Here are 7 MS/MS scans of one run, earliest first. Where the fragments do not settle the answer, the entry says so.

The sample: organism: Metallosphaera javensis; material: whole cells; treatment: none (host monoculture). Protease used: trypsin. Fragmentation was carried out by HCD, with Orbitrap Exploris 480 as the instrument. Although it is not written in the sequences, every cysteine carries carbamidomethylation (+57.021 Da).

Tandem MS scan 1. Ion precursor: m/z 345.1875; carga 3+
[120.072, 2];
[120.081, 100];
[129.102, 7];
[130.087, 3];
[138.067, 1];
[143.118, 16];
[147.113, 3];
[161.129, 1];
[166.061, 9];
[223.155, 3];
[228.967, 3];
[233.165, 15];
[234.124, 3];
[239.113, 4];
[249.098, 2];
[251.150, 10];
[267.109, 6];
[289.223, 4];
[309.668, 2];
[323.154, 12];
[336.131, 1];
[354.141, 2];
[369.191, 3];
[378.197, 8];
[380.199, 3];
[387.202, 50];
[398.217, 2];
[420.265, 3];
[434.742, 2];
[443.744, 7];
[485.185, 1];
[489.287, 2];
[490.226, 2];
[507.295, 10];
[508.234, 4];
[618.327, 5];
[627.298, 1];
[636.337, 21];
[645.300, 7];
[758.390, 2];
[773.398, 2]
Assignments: y1 (147.113); y2 (289.223); y3 (420.265); y4 (507.295); y5 (636.337); y6 (773.398); y6²⁺ (387.202); y7²⁺ (443.744); b3 (398.217); y1-H2O (129.102); y1-NH3 (130.087); y4-H2O (489.287); y5-H2O (618.327); y5-H2O²⁺ (309.668); y6-H2O²⁺ (378.197); y7-H2O²⁺ (434.742); a2 (233.165); IH-CO internal (223.155); HE-CO internal (239.113); HE-H2O internal (249.098); IH internal (251.150); HE internal (267.109); HES-H2O internal (336.131); HES internal (354.141); HESM internal (485.185); Imm-F (120.081)
Candidates: {"FIHESMK(me)K": "85%", "another sequence or form": "15%"}
Matched intensity: 80%

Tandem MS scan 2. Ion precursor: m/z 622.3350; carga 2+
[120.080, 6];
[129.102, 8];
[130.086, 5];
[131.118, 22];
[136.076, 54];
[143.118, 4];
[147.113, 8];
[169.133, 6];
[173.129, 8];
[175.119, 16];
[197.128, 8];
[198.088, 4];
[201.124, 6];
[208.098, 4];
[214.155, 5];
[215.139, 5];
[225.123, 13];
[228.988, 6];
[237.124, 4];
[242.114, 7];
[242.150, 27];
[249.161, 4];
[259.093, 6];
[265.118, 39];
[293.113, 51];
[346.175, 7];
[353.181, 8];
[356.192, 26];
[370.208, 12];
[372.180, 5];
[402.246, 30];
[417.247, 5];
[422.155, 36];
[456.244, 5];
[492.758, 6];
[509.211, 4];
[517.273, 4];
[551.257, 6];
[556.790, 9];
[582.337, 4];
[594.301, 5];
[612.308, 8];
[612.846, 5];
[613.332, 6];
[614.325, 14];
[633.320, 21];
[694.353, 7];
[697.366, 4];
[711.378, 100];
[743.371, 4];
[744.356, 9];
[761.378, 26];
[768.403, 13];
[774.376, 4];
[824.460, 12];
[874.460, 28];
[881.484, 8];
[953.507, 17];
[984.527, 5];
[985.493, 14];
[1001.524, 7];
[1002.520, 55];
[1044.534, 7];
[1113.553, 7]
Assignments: y1 (175.119); y3 (417.247); y5 (633.320); y6 (761.378); y7 (874.460); y8 (1002.520); b2 (242.150); b3 (370.208); y6-H2O (743.371); y6-NH3 (744.356); y8-NH3 (985.493); y8-H2O²⁺ (492.758); y9-NH3 (1113.553); y9-H2O²⁺ (556.790); b2-NH3 (225.123); b3-NH3 (353.181); a2 (214.155); precursor-H2O²⁺ (613.332)
Candidates: {"LQQLQSQ(deam)LER": "95%"}
Matched intensity: 31%

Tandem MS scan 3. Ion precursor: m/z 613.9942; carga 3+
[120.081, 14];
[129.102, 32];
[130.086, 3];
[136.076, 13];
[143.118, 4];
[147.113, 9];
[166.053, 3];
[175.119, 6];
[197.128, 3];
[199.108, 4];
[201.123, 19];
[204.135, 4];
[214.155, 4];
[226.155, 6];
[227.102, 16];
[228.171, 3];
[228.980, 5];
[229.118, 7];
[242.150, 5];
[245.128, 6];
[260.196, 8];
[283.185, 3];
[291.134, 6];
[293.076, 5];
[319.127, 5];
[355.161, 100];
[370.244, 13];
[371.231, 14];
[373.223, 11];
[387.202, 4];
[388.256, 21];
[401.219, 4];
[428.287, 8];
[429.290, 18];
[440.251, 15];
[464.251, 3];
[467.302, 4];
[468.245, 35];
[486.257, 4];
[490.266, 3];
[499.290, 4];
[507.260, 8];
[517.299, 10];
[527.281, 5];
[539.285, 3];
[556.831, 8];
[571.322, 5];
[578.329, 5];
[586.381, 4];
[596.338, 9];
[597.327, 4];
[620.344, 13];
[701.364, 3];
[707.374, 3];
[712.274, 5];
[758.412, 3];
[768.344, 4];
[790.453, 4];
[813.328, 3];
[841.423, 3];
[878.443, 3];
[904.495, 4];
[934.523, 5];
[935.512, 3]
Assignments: y1 (147.113); y4 (507.260); y5 (620.344); y7 (790.453); y8 (904.495); b2 (229.118); b9²⁺ (468.245); y1-H2O (129.102); y1-NH3 (130.086); y2-H2O (228.171); y4-H2O²⁺ (245.128); a2 (201.123)
Candidates: {"VEPKPESPANGILTCVK picked at isotope +1": "85%", "another sequence or form": "15%"}
Matched intensity: 25%

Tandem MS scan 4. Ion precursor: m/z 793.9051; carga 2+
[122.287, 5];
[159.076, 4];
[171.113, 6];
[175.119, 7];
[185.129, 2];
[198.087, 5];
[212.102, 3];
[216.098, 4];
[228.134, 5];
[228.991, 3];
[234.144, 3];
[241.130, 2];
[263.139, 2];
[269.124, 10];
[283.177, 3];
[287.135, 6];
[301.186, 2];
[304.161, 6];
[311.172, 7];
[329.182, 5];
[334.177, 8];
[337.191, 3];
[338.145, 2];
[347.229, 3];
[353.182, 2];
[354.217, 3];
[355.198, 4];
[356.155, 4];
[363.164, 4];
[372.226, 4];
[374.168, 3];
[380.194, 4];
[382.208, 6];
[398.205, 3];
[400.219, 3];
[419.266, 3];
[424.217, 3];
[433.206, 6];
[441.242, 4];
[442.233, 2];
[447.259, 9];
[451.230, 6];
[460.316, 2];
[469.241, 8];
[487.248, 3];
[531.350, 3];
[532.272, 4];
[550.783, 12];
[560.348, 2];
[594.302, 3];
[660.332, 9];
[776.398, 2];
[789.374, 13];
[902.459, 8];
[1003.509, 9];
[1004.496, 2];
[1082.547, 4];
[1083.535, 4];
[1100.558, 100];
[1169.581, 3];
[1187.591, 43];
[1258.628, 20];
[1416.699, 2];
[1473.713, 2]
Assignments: no ion series assigned
Candidates: not identified

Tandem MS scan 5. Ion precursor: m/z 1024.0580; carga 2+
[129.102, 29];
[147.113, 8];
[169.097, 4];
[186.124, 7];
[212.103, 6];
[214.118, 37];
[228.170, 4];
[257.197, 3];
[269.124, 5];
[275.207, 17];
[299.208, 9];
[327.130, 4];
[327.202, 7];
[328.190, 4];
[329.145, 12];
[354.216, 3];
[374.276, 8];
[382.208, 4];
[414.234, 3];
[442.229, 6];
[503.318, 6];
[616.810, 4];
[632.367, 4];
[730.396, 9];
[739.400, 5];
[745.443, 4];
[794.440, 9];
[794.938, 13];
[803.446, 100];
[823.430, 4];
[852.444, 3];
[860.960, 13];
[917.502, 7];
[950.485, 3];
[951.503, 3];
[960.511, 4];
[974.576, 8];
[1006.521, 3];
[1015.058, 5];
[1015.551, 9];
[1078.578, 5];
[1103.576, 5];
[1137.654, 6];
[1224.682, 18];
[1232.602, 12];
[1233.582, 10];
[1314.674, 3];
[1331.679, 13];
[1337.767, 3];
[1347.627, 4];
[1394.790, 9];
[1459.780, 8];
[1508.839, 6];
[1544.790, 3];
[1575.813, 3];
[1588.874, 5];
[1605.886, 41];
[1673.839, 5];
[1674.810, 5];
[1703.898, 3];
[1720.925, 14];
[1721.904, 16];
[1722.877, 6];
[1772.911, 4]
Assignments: y1 (147.113); y2 (275.207); y3 (374.276); y4 (503.318); y5 (632.367); y6 (745.443); y9 (1137.654); y10 (1224.682); y11 (1337.767); y12 (1394.790); y13 (1508.839); y14 (1605.886); y14²⁺ (803.446); y15 (1720.925); y15²⁺ (860.960); y16²⁺ (917.502); b3 (214.118); b4 (327.202); b5 (442.229); b9 (823.430); b15 (1544.790); b16 (1673.839); b17 (1772.911); y1-H2O (129.102); y2-H2O (257.197); y14-H2O²⁺ (794.440); y14-NH3²⁺ (794.938); y15-NH3 (1703.898); y15-NH3²⁺ (852.444); a3 (186.124); a4 (299.208); a5 (414.234); precursor-H2O²⁺ (1015.058); precursor-NH3²⁺ (1015.551); PN internal (212.103); VK internal (228.170); PNG internal (269.124); DPN internal (327.130); PNGL internal (382.208)
Candidates: {"GGVIDPNGLSYSK(me)LEEVKK": "85%", "another sequence or form": "15%"}
Matched intensity: 74%

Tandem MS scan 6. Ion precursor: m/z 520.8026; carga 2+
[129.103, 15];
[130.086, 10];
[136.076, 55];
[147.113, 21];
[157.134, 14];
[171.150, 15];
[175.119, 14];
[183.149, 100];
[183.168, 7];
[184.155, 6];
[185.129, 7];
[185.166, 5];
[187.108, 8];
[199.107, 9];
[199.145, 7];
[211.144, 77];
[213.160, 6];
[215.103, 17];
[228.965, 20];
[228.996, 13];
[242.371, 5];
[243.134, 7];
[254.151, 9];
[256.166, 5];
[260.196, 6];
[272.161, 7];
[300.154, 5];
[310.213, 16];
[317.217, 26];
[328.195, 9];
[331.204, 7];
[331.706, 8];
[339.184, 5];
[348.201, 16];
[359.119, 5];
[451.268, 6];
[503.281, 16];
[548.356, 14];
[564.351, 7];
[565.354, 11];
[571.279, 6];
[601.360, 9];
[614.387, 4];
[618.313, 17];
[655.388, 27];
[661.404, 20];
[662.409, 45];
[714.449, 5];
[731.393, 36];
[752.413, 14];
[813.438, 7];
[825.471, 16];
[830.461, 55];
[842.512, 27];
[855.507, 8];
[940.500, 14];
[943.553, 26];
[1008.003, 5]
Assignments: y1 (147.113); y2 (260.196); y3 (317.217); y5 (503.281); y6 (618.313); y7 (731.393); y8 (830.461); y9 (943.553); b2 (211.144); b3 (310.213); y1-H2O (129.103); y1-NH3 (130.086); y8-NH3 (813.438); a2 (183.149); LV-CO internal (185.166); LV internal (213.160); LDA internal (300.154); DADG internal (359.119)
Candidates: {"PLVLDADGLK": "99%"}
Matched intensity: 47%

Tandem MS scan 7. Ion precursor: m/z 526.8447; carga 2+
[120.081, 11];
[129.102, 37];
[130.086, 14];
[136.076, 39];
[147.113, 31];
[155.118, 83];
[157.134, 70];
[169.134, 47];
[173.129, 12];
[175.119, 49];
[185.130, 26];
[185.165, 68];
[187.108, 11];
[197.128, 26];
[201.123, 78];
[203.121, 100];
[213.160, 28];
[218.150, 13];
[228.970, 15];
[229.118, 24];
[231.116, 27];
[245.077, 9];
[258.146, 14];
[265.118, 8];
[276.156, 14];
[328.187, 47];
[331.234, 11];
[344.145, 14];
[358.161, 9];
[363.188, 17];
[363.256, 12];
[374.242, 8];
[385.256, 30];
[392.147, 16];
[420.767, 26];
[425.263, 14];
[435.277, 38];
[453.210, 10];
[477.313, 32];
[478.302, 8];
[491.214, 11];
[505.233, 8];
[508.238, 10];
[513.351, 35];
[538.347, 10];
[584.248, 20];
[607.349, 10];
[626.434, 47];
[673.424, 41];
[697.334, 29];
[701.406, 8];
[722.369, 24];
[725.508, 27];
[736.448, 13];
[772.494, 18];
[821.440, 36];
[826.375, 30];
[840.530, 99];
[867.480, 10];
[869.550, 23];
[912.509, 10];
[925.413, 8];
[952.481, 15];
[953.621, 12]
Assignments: y1 (175.119); y3 (385.256); y4 (513.351); y5 (626.434); y6 (725.508); y6²⁺ (363.256); y7 (840.530); y7²⁺ (420.767); y8 (953.621); y8²⁺ (477.313); b2 (213.160); b3 (328.187); b7-H2O²⁺ (374.242); a2 (185.165)
Candidates: {"VLDVLKPIR": "99%"}
Matched intensity: 31%
Specificity: one end was not made by the enzyme